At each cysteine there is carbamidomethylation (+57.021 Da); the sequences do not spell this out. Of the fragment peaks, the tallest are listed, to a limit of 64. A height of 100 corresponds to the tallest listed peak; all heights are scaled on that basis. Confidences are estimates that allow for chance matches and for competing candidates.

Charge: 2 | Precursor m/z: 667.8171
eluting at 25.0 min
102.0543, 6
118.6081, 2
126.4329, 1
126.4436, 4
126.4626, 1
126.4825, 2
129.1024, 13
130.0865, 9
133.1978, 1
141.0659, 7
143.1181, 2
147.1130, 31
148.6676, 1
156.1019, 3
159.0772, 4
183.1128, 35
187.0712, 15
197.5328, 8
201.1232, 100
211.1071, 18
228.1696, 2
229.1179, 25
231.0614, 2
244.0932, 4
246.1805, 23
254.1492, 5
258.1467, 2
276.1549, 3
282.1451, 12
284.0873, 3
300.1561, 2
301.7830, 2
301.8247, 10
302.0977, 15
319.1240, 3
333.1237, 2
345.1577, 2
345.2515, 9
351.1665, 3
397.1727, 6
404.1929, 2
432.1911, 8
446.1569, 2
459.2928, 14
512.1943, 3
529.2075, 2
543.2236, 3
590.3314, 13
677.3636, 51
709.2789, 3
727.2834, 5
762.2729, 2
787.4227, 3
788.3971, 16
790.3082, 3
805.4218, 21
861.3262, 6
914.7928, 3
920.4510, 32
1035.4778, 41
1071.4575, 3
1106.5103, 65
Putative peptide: EVADDQSMNVVK [very high]
Mods: none | Formula: C54H91N15O22S | Monoisotopic mass: 1333.6184 Da | Precursor error: +0.9 ppm | Share of listed intensity explained: 81% | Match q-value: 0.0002 | Precursor neutral mass: 1333.620 Da | Residues the ladder does not order: E1-V2
Peak labels:
102.0543, 6 = a1
118.6081, 2 = n/a
126.4329, 1 = n/a
126.4436, 4 = n/a
126.4626, 1 = n/a
126.4825, 2 = n/a
129.1024, 13 = y1-H2O
130.0865, 9 = y1-NH3
133.1978, 1 = n/a
141.0659, 7 = n/a
143.1181, 2 = n/a
147.1130, 31 = y1
148.6676, 1 = n/a
156.1019, 3 = n/a
159.0772, 4 = internal AD-CO
183.1128, 35 = n/a
187.0712, 15 = internal AD
197.5328, 8 = n/a
201.1232, 100 = a2
211.1071, 18 = b2-H2O
228.1696, 2 = y2-H2O
229.1179, 25 = b2
231.0614, 2 = internal DD
244.0932, 4 = internal DQ
246.1805, 23 = y2
254.1492, 5 = n/a
258.1467, 2 = n/a
276.1549, 3 = n/a
282.1451, 12 = b3-H2O
284.0873, 3 = n/a
300.1561, 2 = b3
301.7830, 2 = n/a
301.8247, 10 = n/a
302.0977, 15 = internal ADD
319.1240, 3 = n/a
333.1237, 2 = internal SMN
345.1577, 2 = internal MNV
345.2515, 9 = y3
351.1665, 3 = n/a
397.1727, 6 = b4-H2O
404.1929, 2 = n/a
432.1911, 8 = internal SMNV
446.1569, 2 = n/a
459.2928, 14 = y4
512.1943, 3 = b5-H2O
529.2075, 2 = n/a
543.2236, 3 = n/a
590.3314, 13 = y5
677.3636, 51 = y6
709.2789, 3 = n/a
727.2834, 5 = b7-H2O
762.2729, 2 = n/a
787.4227, 3 = n/a
788.3971, 16 = y7-NH3
790.3082, 3 = n/a
805.4218, 21 = y7
861.3262, 6 = n/a
914.7928, 3 = n/a
920.4510, 32 = y8
1035.4778, 41 = y9
1071.4575, 3 = n/a
1106.5103, 65 = y10

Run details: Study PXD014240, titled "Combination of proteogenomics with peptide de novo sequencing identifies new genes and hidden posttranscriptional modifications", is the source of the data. Organism of origin: Sordaria macrospora. Recorded for this sample: strain: R19027 (wild type); genotype: wild type; genome: PRJNA391581; material: mycelium; time: 7 days; medium: BMM liquid medium; method: trypsin digestion, pH 8. Protein cleavage by trypsin.